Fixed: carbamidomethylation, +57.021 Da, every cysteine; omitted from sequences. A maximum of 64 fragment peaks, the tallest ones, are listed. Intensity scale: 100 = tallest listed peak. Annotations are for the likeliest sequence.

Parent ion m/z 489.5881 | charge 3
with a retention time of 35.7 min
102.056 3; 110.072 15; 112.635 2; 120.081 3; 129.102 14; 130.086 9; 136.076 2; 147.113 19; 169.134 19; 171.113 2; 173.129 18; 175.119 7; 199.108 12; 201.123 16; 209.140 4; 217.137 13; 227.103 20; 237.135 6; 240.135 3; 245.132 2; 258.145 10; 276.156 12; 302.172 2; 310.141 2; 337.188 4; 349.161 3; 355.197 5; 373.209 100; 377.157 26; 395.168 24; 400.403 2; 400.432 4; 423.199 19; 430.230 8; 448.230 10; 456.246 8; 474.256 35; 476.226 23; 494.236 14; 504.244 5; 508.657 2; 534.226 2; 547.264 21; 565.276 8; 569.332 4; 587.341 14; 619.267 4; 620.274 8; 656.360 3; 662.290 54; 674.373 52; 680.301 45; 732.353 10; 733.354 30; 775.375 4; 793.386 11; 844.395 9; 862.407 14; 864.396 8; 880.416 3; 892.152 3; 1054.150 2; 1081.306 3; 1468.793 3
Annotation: {"y1 +K": 147.11, "y2 +E": 276.16, "y3 +P": 373.21, "y4 +T": 474.26, "y5 +L": 587.34, "y6 +S": 674.37, "b3 +EQH": 395.17, "b4 +V": 494.24, "b5 +A": 565.28, "b6 +D": 680.30, "b7 +I": 793.39, "b8 +S": 880.42, "y1-H2O": 129.10, "y1-NH3": 130.09, "y2-H2O": 258.15, "y3-H2O": 355.20, "y4-H2O": 456.25, "y5-H2O": 569.33, "y6-H2O": 656.36, "b3-H2O": 377.16, "b4-H2O": 476.23, "b5-H2O": 547.26, "b6-H2O": 662.29, "b7-H2O": 775.38, "b8-H2O": 862.41, "a1": 102.06, "internal VA": 171.11, "internal IS-CO": 173.13, "internal TP": 199.11, "internal IS": 201.12, "internal HV-CO": 209.14, "internal PE": 227.10, "internal HV": 237.14, "internal SLT": 302.17, "internal HVAD": 423.20, "imm. H": 110.07}
Peptide: EQHVADISLTPEK, probability 0.99
Mods: none
Molecular formula: C63H103N17O23
Monoisotopic mass: 1465.7413 Da
Precursor error: +0.8 ppm
Share of listed intensity explained: 79%
Backbone bonds with an ion: 10 of 12
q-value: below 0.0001
Species: Schistosoma mansoni
Observed mass: 1465.742 Da
Residues whose order the peaks leave open: E1-H3

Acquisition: Species: Schistosoma mansoni. Recorded for this sample: material: esophageal fragment; time: adult, 45 days after mouse infection. Protein cleavage by trypsin.